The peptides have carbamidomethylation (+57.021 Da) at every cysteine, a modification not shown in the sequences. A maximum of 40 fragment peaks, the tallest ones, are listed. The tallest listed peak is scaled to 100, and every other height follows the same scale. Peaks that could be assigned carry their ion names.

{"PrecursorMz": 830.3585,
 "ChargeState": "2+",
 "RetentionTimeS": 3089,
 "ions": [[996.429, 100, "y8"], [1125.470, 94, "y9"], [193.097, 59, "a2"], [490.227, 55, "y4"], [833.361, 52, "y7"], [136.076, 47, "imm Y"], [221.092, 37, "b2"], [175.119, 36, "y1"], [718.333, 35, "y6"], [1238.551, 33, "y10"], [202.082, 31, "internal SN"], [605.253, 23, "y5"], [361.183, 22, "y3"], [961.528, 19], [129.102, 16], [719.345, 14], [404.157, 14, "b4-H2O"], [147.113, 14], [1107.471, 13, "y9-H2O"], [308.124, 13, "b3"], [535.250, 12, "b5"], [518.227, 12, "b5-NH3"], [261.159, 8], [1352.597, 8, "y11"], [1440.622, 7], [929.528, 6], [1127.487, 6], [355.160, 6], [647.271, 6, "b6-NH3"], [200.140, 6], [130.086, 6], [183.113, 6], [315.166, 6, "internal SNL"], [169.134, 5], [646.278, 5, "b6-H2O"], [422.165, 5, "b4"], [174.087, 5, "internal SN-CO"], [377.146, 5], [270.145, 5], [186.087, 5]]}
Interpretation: GYSNLEYDLDEGER (prob. 0.99)
Mods: none
Backbone bonds with an ion: 11 of 13
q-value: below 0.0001
From protein: L-seryl-tRNA(Sec) selenium transferase (selA, Q1D729)
Residues: 117-130
Taxon: Myxococcus xanthus
Observed mass: 1658.702 Da
Stretches of unproven order: G1-Y2, G12-E13

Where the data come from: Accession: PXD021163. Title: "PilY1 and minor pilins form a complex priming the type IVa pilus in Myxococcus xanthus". The biological source of the sample is Myxococcus xanthus DK 1622. The sample: strain: DK1622 derivative. Proteins were proteolysed with trypsin. The peptides were measured on Q Exactive.